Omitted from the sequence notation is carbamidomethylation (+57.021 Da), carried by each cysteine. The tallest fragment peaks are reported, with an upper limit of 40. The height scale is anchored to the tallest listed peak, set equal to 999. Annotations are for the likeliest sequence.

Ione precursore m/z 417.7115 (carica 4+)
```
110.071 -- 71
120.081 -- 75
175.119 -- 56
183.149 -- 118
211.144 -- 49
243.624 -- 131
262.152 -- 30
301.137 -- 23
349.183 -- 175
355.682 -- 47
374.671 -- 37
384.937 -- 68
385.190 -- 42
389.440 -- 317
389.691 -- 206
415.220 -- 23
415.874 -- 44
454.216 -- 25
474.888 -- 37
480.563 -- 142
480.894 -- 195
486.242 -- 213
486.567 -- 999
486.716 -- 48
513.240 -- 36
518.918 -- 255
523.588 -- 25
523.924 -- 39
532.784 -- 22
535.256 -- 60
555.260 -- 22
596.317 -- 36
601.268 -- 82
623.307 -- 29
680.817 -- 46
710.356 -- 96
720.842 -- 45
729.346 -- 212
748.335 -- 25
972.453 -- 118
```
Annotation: y1 (175.119) | y2 (262.152) | y3 (349.183) | y4 (486.242) | y4²⁺ (243.624) | y5 (601.268) | y5²⁺ (301.137) | y6 (748.335) | y6²⁺ (374.671) | y11²⁺ (623.307) | y11³⁺ (415.874) | y12²⁺ (680.817) | y12³⁺ (454.216) | y13²⁺ (729.346) | y13³⁺ (486.567) | y14³⁺ (518.918) | y14⁴⁺ (389.440) | b2 (211.144) | y9-H2O²⁺ (486.716) | a2 (183.149) | internal PDRVGA (596.317) | Imm-H (110.071) | Imm-F (120.081) | y14⁴⁺ isotope (389.691)
Best candidate: LPPDRVGANFDHSSR
How sure: 99%
Runners-up: none
Chemical formula: C71H110N24O23; Theoretical neutral mass: 1666.8176 Da; Mass error: -0.4 ppm; Intensity explained: 76%; Source protein: Centrosomal AT-AC splicing factor (CENATAC, Q86UT8); Position in protein: 277-291; Stretches of unproven order: R5-N9

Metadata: In terms of species, the sample is from Homo sapiens. Proteolysis was carried out with trypsin. Spectra were acquired by HCD fragmentation.